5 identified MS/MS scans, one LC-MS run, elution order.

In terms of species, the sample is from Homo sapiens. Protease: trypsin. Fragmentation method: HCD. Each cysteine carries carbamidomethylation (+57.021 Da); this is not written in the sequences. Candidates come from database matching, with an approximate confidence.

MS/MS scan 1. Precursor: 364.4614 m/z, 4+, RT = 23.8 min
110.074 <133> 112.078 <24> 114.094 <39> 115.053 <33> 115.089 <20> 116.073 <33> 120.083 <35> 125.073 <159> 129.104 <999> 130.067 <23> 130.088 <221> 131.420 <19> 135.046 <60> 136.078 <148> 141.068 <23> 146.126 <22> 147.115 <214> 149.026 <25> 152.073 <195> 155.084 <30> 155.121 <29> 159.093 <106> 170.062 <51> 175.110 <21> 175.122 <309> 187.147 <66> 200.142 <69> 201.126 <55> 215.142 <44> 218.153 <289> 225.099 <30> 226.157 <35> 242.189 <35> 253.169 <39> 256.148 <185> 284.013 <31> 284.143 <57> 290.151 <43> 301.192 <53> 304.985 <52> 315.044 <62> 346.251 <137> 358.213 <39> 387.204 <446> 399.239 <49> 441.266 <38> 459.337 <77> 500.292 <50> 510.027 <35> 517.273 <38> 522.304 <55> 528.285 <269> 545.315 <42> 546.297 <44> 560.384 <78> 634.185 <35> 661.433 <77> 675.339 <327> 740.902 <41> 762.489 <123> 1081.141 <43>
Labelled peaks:
m/z 110.074: Imm-H
m/z 129.104: y1-18
m/z 130.088: y1-17
m/z 147.115: y1
m/z 159.093: Imm-W
m/z 200.142: y2-18
m/z 201.126: y2-17
m/z 218.153: y2
m/z 226.157: b2
m/z 346.251: y3
m/z 441.266: y8-18^2
m/z 459.337: y4
m/z 522.304: y10^2
m/z 546.297: b10-18^2
m/z 560.384: y5
m/z 661.433: y6
m/z 675.339: b6-18
m/z 762.489: y7
Rank 1: KPWGSHTTTLKAK, 99%
Species: Homo sapiens
Residues the ladder does not order: K1-P2, G4-H6

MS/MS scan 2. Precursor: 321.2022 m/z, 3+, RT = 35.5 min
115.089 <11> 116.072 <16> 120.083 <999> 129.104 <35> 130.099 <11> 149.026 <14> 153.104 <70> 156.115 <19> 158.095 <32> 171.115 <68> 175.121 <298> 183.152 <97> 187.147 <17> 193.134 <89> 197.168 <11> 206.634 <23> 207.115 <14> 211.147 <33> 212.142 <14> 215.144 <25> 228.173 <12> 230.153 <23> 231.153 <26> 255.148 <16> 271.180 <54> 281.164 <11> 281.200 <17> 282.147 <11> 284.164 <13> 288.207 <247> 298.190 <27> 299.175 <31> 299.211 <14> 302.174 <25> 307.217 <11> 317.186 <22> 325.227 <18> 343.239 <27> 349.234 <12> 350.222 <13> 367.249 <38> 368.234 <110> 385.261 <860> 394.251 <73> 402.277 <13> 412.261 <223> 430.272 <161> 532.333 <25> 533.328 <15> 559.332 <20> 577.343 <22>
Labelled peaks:
m/z 120.083: Imm-F
m/z 158.095: y1-17
m/z 175.121: y1
m/z 183.152: int PI-28
m/z 187.147: int TL-28
m/z 193.134: y3^2
m/z 206.634: b4-18^2
m/z 211.147: int PI
m/z 212.142: b2-18
m/z 215.144: int TL
m/z 230.153: b2
m/z 271.180: y2-17
m/z 284.164: int TLS-18
m/z 288.207: y2
m/z 302.174: int TLS
m/z 325.227: b3-18
m/z 343.239: b3
m/z 367.249: y3-18
m/z 368.234: y3-17
m/z 385.261: y3
m/z 402.277: a4
m/z 412.261: b4-18
m/z 430.272: b4
m/z 532.333: y4
m/z 559.332: b5-18
m/z 577.343: b5
Rank 1: KTLSFPIR, 99%
Species: Homo sapiens
Residues the ladder does not order: K1-T2

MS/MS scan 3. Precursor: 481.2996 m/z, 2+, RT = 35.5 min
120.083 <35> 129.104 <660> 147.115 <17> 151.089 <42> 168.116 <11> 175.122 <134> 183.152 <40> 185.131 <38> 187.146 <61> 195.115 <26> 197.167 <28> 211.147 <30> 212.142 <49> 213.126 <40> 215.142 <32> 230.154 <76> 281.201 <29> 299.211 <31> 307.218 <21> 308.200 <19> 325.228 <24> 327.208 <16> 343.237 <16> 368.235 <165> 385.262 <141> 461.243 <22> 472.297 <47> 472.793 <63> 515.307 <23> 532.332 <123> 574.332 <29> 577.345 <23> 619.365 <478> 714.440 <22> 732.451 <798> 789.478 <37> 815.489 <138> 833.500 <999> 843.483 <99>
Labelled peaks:
m/z 120.083: Imm-F
m/z 175.122: y1
m/z 183.152: int PI-28
m/z 187.146: int TL-28
m/z 211.147: int PI
m/z 212.142: b2-18
m/z 213.126: b2-17
m/z 215.142: int TL
m/z 230.154: b2
m/z 325.228: b3-18
m/z 343.237: b3
m/z 368.235: y3-17
m/z 385.262: y3
m/z 472.297: precursor-18^2
m/z 472.793: precursor-17^2
m/z 515.307: y4-17
m/z 532.332: y4
m/z 577.345: b5
m/z 619.365: y5
m/z 714.440: y6-18
m/z 732.451: y6
m/z 815.489: y7-18
m/z 833.500: y7
Rank 1: KTLSFPIR, 99%
Species: Homo sapiens
Residues the ladder does not order: P6-I7

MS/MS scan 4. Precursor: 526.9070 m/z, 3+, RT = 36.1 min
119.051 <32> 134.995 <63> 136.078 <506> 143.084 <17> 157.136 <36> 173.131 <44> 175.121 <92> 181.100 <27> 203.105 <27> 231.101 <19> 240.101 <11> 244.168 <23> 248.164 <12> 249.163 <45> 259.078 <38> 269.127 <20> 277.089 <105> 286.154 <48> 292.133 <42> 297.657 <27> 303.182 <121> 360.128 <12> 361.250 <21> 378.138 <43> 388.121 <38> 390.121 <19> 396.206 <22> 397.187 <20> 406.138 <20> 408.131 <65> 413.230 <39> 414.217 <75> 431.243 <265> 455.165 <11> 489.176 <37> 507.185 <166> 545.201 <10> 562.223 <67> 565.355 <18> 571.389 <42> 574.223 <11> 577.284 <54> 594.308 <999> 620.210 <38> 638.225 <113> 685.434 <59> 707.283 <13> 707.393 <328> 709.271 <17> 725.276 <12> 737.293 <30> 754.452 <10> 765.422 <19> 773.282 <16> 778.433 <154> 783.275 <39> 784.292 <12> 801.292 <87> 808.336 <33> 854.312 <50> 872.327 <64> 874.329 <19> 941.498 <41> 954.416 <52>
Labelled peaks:
m/z 136.078: Imm-Y
m/z 175.121: y1
m/z 203.105: a2
m/z 231.101: b2
m/z 259.078: int EM[Oxidation]-18
m/z 277.089: int EM[Oxidation]
m/z 286.154: y2-17
m/z 292.133: int YQ
m/z 297.657: y4^2
m/z 303.182: y2
m/z 360.128: b3-18
m/z 378.138: b3
m/z 390.121: int M[Oxidation]EM-18
m/z 408.131: int M[Oxidation]EM
m/z 413.230: y3-18
m/z 414.217: y3-17
m/z 431.243: y3
m/z 489.176: b4-18
m/z 507.185: b4
m/z 574.223: b5-64
m/z 577.284: y4-17
m/z 594.308: y4
m/z 620.210: b5-18
m/z 638.225: b5
m/z 707.393: y5
m/z 737.293: b6-64
m/z 778.433: y6
m/z 783.275: b6-18
m/z 801.292: b6
m/z 854.312: b7-18
m/z 872.327: b7
m/z 941.498: y7
Rank 1: TEM[Oxidation]EMYAIYQQR, 99%
Species: Homo sapiens
Residues the ladder does not order: T1-E2

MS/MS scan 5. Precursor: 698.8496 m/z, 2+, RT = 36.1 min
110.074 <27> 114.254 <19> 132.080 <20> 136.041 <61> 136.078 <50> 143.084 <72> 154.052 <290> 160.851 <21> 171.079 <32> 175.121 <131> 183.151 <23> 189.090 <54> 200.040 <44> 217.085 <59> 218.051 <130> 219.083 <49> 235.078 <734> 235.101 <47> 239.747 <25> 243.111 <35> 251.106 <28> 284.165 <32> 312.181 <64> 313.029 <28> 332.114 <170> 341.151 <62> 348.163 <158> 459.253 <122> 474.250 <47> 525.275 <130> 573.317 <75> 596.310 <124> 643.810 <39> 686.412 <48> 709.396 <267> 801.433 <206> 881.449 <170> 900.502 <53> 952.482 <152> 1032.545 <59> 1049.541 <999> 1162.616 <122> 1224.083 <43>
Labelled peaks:
m/z 110.074: Imm-H
m/z 171.079: b2-64
m/z 175.121: y1
m/z 235.078: b2
m/z 284.165: b3-64
m/z 312.181: y2
m/z 341.151: int PAGD
m/z 348.163: b3
m/z 459.253: y3
m/z 525.275: y9^2
m/z 596.310: y4
m/z 709.396: y5
m/z 881.449: y7
m/z 952.482: y8
m/z 1049.541: y9
m/z 1162.616: y10
Rank 1: SM[Oxidation]LPAGDLHFHR, 99%
Species: Homo sapiens
Residues the ladder does not order: S1-M2, G6-D7